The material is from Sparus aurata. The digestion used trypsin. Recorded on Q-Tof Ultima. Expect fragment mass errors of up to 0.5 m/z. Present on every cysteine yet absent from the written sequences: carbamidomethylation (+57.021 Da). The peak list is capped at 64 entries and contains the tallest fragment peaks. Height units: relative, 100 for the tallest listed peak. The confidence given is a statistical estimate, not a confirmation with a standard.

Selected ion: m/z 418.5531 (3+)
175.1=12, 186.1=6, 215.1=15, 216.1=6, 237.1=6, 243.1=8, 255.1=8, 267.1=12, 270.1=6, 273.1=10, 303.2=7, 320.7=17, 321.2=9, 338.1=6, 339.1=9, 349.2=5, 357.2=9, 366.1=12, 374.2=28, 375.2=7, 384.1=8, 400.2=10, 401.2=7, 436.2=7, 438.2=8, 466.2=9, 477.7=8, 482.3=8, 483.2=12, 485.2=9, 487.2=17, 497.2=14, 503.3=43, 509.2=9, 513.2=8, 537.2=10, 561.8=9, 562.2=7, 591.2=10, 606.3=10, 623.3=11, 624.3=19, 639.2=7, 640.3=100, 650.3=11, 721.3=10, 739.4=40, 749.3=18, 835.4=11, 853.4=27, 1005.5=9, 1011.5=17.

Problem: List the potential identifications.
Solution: LEGTNVHEAKR (secure)

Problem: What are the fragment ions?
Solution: y1 (175.1); a2 (215.1); b2 (243.1); y2 (303.2); y5 2+ (320.7); y9 3+ (338.1); y3-NH3 (357.2); y3 (374.2); y3 isotope (375.2); b4 (401.2); y8 2+ (477.7); y4-H2O (485.2); b5-H2O or y9-H2O 2+ (497.2); y4 (503.3); y10-H2O 2+ (561.8); y5-NH3 (623.3); y5 (640.3); y6 (739.4); y7-H2O (835.4); y7 (853.4); y9 (1011.5)

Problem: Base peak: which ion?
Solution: The ion observed at m/z 640.3 is y5. It represents the last 5 residues (HEAKR), charge 1+.